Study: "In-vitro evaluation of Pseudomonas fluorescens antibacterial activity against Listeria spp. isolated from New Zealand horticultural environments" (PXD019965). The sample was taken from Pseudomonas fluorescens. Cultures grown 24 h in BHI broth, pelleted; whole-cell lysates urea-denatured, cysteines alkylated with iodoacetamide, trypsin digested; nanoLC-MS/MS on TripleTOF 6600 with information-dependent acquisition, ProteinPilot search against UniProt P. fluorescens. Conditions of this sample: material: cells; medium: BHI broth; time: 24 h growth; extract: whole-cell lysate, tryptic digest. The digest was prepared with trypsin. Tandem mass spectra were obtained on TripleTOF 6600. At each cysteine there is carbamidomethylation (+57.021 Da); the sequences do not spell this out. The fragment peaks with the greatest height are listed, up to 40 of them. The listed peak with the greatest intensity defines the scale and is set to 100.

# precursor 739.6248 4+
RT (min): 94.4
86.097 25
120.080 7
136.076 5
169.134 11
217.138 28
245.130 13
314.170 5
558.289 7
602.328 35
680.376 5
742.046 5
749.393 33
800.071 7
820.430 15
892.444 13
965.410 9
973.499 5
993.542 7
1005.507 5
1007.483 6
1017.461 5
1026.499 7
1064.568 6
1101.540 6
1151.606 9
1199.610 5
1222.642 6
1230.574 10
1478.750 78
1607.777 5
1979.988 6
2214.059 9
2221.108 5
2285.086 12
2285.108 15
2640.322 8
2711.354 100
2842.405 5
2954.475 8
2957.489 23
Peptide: LMAELLAAYNEKEEQASAEALRTFEK
P(correct): 90%
Runners-up: nothing close
Modifications: none; Chemical formula: C129H207N33O44S; Explained intensity: 49%; Bond coverage: 12 of 25; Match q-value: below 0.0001; Observed mass: 2954.470 Da; Residues whose order the peaks leave open: E4-L5, A8-Y9, N10-Q15, E19-L21, R22-K26
Peaks accounted for: immonium L/I at 86.097, immonium F at 120.080, immonium Y at 136.076, a2 at 217.138, b2 at 245.130, internal-AEL at 314.170, b5 at 558.289, y5 at 680.376, y21^3 at 800.071, y8 at 993.542, y9 at 1064.568, y10 at 1151.606, y21^2 at 1199.610, y11 at 1222.642, y17 at 1979.988, y19 at 2214.059, y20 at 2285.108, y23 at 2640.322, y24 at 2711.354, y25 at 2842.405